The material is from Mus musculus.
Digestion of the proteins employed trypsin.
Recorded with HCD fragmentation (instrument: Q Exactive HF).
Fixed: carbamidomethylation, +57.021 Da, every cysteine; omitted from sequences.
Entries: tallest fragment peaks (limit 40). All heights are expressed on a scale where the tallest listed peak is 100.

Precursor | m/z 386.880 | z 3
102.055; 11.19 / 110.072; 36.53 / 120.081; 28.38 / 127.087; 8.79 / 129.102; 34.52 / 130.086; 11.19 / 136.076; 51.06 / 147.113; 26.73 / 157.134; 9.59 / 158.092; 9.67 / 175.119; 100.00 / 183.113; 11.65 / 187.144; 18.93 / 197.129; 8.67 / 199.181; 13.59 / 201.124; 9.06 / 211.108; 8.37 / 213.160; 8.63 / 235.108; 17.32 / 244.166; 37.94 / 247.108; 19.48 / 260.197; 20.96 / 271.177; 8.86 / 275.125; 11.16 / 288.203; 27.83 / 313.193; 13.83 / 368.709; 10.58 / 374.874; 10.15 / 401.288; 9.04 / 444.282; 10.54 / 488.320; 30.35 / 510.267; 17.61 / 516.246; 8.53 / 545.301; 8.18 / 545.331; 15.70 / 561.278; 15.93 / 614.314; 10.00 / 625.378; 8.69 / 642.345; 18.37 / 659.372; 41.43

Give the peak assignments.
175.119  y1 +R
288.203  y2 +L
401.288  y3 +I
488.320  y4 +S
625.378  y5 +H
313.193  y5^2+
158.092  y1-NH3
271.177  y2-NH3
368.709  y6-H2O^2+
516.246  b4-H2O
183.113  int SI-H2O
201.124  int SI
102.055  immonium E
110.072  immonium H
136.076  immonium Y

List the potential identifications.
QYIEHSILR
How sure: confident

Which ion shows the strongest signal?
Ion y1 is the peak at m/z 175.119: the last residue (R), charge 1+.

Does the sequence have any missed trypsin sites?
There are none.

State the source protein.
Sterile alpha motif domain-containing protein 9-like (Samd9l, Q69Z37), residues 171 to 179.

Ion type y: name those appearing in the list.
y1, y2, y3, y4 and y5.